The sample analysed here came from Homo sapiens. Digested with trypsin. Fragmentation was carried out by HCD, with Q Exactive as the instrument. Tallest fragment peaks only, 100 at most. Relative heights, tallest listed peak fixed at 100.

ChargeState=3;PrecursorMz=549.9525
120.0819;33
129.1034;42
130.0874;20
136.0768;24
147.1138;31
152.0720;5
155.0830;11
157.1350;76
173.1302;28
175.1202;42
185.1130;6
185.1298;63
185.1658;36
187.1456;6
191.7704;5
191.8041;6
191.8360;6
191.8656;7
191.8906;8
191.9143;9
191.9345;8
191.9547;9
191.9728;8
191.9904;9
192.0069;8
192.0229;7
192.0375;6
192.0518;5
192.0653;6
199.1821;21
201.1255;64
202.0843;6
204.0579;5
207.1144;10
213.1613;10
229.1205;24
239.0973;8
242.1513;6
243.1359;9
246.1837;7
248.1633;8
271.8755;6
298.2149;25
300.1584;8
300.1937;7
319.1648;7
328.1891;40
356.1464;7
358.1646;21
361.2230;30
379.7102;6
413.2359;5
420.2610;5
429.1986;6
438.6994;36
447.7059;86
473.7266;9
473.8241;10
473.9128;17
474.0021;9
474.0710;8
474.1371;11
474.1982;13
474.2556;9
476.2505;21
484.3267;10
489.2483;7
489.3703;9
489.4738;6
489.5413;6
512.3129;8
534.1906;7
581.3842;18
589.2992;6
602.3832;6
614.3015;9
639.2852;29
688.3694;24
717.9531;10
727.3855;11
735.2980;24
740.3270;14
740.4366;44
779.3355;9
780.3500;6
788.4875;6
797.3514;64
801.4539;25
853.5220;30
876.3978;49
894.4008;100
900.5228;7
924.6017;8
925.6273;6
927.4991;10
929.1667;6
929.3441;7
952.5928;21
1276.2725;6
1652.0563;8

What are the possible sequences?
  AILVDLEPGTM[+31.9898]DSVR: 0.90

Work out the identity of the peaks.
y1: 175.12
y3: 361.22
y4: 476.25
y5: 639.29
y6: 740.33
y7: 797.35
y8: 894.40
y8^2+: 447.71
b2: 185.13
b3: 298.21
b5: 512.31
y7-18: 779.34
y8-18: 876.40
y8-18^2+: 438.70
a2: 157.14
internal LVD: 328.19
internal DLE: 358.16
internal PGTM[+31.9898]D: 534.19